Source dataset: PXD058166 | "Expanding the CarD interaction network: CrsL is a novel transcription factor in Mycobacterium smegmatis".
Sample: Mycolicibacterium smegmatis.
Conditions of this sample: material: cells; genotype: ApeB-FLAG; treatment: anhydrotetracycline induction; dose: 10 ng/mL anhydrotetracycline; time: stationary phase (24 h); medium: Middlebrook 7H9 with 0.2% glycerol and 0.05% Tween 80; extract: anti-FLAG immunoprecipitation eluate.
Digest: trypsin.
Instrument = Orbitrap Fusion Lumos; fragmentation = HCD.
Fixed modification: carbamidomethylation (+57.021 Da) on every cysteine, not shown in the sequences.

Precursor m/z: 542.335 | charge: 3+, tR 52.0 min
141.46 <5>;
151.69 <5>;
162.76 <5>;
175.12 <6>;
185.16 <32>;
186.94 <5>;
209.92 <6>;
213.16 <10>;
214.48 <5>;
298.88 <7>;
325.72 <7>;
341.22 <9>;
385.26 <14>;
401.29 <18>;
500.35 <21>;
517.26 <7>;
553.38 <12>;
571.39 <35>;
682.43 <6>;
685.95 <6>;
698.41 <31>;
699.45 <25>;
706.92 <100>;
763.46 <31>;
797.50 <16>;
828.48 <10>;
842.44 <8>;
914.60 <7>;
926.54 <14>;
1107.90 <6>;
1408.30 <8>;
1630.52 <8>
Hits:
1) VLARLPFEQAVLLR | 99%
Chemical formula: C76H129N21O18; From protein: Peptidase (MSMEI_0941, I7G2T3); Location: 111-124; Taxon: Mycolicibacterium smegmatis; Neutral mass: 1623.983 Da; Residues whose order the peaks leave open: A3-L5
Marked peaks:
ion	m/z
y1	175.12
a2	185.16
b2	213.16
b6 2+	325.72
y3	401.29
y4	500.35
b5	553.38
y5	571.39
y12-NH3 2+	698.41
y6	699.45
y12 2+	706.92
y13 2+	763.46
b7	797.50
y7	828.48
b8	926.54